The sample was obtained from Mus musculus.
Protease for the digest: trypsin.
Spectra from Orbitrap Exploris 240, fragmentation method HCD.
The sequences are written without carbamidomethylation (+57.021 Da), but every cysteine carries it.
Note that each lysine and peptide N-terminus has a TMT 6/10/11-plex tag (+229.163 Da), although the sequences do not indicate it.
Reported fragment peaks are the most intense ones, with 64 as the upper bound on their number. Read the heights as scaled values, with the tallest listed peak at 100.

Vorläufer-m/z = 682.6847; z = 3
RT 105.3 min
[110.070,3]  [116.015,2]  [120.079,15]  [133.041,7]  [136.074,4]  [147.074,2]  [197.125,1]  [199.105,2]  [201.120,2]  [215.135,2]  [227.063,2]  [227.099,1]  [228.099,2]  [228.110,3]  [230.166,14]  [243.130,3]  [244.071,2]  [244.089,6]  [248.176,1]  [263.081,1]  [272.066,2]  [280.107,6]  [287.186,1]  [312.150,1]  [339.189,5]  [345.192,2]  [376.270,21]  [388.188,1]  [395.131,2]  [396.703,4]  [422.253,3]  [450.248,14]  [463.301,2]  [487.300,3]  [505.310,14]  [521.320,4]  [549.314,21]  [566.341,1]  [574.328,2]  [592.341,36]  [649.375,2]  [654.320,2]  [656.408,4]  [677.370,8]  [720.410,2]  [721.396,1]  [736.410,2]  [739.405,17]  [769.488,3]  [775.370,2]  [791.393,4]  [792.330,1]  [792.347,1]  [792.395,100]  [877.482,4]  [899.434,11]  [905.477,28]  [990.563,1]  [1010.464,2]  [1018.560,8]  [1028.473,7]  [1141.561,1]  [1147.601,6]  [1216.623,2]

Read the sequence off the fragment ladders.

The precursor ion (m/z 682.6847, charge 3+) has a neutral mass of 2045.032 Da.

Reading the y ions from the C-terminus, with water plus a proton (19.018) as the start:
y1 376.270: +357.252 = K(+229.16)
y2 505.310: +129.040 = E
y3 592.341: +87.031 = S
y4 739.405: +147.064 = F
y5 899.434: +160.029 = C(+57.02)
y6 1028.473: +129.039 = E
y7 1141.561: +113.088 = L/I
Subtract the last y ion from the whole peptide (MH+): 904.48 = unidentified residues

b series, read from the N-terminus, beginning at a proton (1.007):
b1 287.186: +286.179 = G with the terminal +229.16
b2 450.248: +163.062 = Y
b3 549.314: +99.066 = V
b4 677.370: +128.056 = Q
b5 792.395: +115.025 = D
b6 905.477: +113.082 = L/I
b7 1018.560: +113.083 = L/I
b8 1147.601: +129.041 = E

The peptide assignment is GYVQDLLECFSEK, for which the calculated mass is 2045.055 Da. The ladders do not distinguish L from I.

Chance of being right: 0.99
Peak labels: immonium F 120.079; immonium C(cam) 133.041; immonium Y 136.074; internal-LE-CO 215.135; cleaved tag 230.166; internal-LE 243.130; internal-QD 244.089; b1 287.186; y1 376.270; internal-CFS 395.131; a2 422.253; b2 450.248; y2-H2O 487.300; y2 505.310; a3 521.320; b3 549.314; y3-H2O 574.328; y3 592.341; a4 649.375; b4 677.370; y4-H2O 721.396; y4 739.405; b5-NH3 775.370; b5 792.395; a6 877.482; y5 899.434; b6 905.477; a7 990.563; y6-H2O 1010.464; b7 1018.560; y6 1028.473; y7 1141.561; b8 1147.601